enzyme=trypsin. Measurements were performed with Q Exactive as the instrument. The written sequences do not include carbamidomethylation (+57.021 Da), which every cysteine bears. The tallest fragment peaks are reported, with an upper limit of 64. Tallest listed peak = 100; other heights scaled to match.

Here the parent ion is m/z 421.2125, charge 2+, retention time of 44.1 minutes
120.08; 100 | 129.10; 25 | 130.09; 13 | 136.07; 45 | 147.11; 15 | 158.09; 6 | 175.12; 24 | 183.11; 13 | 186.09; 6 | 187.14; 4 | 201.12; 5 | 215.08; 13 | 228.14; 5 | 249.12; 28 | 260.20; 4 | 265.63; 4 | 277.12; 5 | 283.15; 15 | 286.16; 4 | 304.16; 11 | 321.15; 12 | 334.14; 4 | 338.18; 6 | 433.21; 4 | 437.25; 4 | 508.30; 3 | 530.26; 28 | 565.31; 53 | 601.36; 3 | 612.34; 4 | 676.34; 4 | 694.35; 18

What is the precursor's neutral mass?
The m/z less the proton mass (1.00728), all multiplied by 2, is 840.410 Da.

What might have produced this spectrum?
FEGAVYR
Certainty: very high

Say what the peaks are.
- imm F, 120.08
- imm Y, 136.07
- y1-NH3, 158.09
- y1, 175.12
- internal GAV, 228.14
- a2, 249.12
- b2, 277.12
- y2-NH3, 321.15
- b3, 334.14
- y2, 338.18
- y3, 437.25
- y4, 508.30
- y5, 565.31
- y6-H2O, 676.34
- y6, 694.35

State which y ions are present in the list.
y1, y2, y3, y4, y5 and y6.